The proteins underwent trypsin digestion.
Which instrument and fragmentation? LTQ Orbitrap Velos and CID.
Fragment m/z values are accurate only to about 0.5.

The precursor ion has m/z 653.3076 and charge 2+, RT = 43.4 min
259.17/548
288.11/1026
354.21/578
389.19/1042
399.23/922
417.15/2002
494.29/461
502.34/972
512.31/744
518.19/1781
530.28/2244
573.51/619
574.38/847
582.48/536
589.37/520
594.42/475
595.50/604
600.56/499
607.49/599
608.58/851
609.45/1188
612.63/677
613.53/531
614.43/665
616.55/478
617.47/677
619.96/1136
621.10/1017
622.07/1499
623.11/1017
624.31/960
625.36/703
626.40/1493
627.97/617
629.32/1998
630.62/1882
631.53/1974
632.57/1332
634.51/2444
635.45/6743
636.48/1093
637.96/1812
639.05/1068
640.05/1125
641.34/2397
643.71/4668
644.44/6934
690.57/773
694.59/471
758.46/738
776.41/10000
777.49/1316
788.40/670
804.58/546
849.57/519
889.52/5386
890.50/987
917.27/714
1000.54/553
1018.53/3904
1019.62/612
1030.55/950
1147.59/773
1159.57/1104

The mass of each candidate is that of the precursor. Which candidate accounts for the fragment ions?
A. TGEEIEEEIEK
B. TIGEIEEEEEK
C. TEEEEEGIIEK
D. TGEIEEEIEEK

Answer: A

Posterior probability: 0.99
Labelled peaks: 518.19 y4, 776.41 y6, 889.52 y7, 1018.53 y8, 1147.59 y9, 574.38 y9^2+, 288.11 b3, 417.15 b4, 530.28 b5, 788.40 b7, 917.27 b8, 1030.55 b9, 1159.57 b10, 259.17 y2-NH3, 629.32 y5-H2O, 758.46 y6-H2O, 1000.54 y8-H2O, 399.23 b4-H2O, 512.31 b5-H2O, 641.34 b6-H2O, 389.19 y3 or a4, 644.44 precursor-H2O^2+, 777.49 y6 13C, 890.50 y7 13C, 1019.62 y8 13C